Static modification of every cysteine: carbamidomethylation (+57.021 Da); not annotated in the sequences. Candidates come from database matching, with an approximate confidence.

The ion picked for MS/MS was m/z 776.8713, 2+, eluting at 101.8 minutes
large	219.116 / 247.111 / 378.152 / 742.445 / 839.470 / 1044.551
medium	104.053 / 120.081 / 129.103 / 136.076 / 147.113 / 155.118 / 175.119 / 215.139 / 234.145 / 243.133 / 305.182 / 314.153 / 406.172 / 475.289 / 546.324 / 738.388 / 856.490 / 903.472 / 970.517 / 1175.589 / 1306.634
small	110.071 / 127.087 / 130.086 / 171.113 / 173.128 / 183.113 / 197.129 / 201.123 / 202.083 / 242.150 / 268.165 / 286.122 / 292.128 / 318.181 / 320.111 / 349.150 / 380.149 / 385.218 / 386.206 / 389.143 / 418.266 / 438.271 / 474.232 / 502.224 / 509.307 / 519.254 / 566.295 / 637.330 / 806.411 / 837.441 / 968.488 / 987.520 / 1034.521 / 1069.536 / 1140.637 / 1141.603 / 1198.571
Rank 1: M(+15.99)VMMGMNPVAGLASK, probability 99%
Modified residues: oxidation on M1
Bond coverage: 11 of 14
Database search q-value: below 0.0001
Source protein: Cytochrome c oxidase subunit 4 (DPMN_175870, A0A9D4E7E2)
Order not shown by the fragments: M1-V2, G5-M6, P8-V9
Matched peaks:
| m/z | ion |
|---|---|
| 104.053 | immonium M |
| 129.103 | y1-H2O |
| 130.086 | y1-NH3 |
| 147.113 | y1 |
| 171.113 | internal VA |
| 183.113 | b2-CH4SO |
| 197.129 | internal PV |
| 219.116 | a2 |
| 234.145 | y2 |
| 242.150 | internal AGL |
| 247.111 | b2 |
| 268.165 | internal PVA |
| 305.182 | y3 |
| 314.153 | b3-CH4SO |
| 320.111 | internal MMG |
| 378.152 | b3 |
| 418.266 | y4 |
| 438.271 | internal PVAGL |
| 475.289 | y5 |
| 509.307 | internal PVAGLA |
| 546.324 | y6 |
| 742.445 | y8 |
| 839.470 | y9-NH3 |
| 856.490 | y9 |
| 1044.551 | y11 |
| 1175.589 | y12 |
| 1306.634 | y13 |

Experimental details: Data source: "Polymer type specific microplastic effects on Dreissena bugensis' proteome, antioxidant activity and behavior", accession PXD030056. Source species: Dreissena rostriformis bugensis. Experimental condition: material: digestive gland. Cleavage enzyme: trypsin. Tandem mass spectra were obtained on Q Exactive HF-X.